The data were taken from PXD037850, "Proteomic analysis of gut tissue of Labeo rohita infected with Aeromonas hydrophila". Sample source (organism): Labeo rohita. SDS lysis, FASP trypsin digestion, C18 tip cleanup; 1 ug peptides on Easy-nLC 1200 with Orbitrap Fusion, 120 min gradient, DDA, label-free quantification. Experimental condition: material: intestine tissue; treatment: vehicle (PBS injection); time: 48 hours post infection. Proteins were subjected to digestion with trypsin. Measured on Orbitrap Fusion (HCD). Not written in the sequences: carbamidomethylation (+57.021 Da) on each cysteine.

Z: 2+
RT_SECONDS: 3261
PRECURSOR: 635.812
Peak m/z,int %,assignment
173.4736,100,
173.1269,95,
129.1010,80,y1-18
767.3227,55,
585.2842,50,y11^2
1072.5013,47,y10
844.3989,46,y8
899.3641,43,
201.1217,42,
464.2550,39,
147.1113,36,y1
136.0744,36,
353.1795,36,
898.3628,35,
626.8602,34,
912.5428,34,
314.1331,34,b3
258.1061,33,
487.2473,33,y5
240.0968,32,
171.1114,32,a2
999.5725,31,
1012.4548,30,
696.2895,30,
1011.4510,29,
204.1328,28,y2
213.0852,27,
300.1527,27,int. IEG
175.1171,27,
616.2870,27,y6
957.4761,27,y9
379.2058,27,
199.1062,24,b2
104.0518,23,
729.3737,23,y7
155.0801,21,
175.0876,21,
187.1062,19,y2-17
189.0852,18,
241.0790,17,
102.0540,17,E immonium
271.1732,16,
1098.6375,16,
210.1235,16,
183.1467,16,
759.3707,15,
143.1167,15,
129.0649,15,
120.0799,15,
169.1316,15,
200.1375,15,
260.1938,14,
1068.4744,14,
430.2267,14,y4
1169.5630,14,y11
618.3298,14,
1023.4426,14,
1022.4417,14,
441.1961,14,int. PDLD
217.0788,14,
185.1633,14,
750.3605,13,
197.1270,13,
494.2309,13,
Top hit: TPDLDIEGPEGK
ID confidence: high, 99%
Lower-ranked matches: none
Modified residues: none; Monoisotopic mass: 1269.6089 Da; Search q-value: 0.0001; Measured neutral mass: 1269.609 Da; Residues whose order the peaks leave open: P9-E10